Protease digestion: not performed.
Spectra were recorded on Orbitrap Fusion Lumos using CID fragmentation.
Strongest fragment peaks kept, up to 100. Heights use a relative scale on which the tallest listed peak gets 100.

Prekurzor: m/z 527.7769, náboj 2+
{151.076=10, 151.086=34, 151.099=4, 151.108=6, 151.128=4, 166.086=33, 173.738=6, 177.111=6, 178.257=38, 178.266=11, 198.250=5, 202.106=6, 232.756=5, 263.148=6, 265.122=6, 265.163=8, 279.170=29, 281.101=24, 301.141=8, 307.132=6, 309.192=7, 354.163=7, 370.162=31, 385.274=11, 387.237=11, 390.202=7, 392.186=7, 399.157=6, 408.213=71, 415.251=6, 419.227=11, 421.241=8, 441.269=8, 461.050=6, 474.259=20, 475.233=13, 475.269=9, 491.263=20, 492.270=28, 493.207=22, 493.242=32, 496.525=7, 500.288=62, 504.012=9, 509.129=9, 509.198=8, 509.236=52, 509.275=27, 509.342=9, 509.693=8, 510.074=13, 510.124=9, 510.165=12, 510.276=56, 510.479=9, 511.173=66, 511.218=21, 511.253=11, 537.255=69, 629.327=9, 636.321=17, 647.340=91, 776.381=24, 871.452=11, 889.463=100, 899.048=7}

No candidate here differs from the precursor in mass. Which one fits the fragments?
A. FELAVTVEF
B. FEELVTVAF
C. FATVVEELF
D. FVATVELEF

Pick C, FATVVEELF. Matching the b and y ions to the spectrum gives 3 for A, 2 for B, 9 for C and 7 for D.

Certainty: 0.98
What each peak is: 166.086 [y1]; 279.170 [y2]; 390.202 [y3-H2O]; 408.213 [y3]; 419.227 [b4]; 500.288 [b5-H2O]; 537.255 [y4]; 629.327 [b6-H2O]; 636.321 [y5]; 647.340 [b6]; 776.381 [b7]; 871.452 [b8-H2O]; 889.463 [b8]